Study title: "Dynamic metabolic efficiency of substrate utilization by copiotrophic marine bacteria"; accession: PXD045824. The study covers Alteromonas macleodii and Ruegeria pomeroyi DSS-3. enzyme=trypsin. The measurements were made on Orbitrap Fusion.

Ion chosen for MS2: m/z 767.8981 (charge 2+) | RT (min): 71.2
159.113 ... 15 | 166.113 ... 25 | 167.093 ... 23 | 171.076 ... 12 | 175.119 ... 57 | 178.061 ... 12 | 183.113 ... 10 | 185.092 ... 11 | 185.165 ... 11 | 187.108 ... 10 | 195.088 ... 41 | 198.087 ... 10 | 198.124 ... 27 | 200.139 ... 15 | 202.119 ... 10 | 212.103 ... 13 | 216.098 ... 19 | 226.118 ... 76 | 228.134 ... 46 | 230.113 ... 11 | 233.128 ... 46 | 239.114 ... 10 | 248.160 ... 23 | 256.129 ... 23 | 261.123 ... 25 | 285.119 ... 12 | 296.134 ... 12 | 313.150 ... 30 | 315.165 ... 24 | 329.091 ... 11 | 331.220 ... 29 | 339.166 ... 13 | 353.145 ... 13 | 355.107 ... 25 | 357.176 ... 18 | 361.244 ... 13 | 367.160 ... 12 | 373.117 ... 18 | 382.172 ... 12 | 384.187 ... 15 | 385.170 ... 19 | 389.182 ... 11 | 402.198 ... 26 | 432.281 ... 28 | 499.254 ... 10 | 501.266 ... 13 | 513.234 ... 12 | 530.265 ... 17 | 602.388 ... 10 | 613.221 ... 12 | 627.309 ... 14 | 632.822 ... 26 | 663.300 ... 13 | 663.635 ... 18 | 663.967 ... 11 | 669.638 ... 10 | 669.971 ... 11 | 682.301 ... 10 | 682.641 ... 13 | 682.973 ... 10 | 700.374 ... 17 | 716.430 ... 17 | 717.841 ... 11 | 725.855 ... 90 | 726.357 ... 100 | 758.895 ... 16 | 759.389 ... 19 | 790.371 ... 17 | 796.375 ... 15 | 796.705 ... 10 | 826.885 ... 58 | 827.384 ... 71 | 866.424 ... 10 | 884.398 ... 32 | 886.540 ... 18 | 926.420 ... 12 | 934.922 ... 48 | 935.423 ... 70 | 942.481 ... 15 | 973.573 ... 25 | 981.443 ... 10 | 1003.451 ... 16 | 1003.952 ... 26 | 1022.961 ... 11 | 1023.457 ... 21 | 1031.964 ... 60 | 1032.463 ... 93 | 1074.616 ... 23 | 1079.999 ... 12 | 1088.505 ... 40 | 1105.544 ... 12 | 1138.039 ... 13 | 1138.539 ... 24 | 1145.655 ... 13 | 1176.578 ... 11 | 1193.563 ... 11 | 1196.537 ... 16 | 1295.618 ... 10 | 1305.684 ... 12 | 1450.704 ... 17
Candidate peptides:
  QTC(cam)ATSGINGIALTK	very likely
Modified residues: carbamidomethylation on C3
Chemical formula: C63H111N19O23S
Monoisotopic mass: 1533.7821 Da
Precursor error: -0.3 ppm
Matched intensity: 12%
Cleavages seen: 10 of 14
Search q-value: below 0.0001
Neutral mass: 1533.782 Da
Order taken from the database: Q1-T2, G7-I8, G10-I11, T14-K15
Fragment ions: 202.12 a2; 212.10 b2-H2O; 230.11 b2; 248.16 y2; 361.24 y3; 373.12 b3-NH3; 432.28 y4; 602.39 y6; 716.43 y7; 758.90 p-H2O++; 759.39 p-NH3++; 886.54 y9; 973.57 y10; 1074.62 y11; 1145.66 y12; 1305.68 y13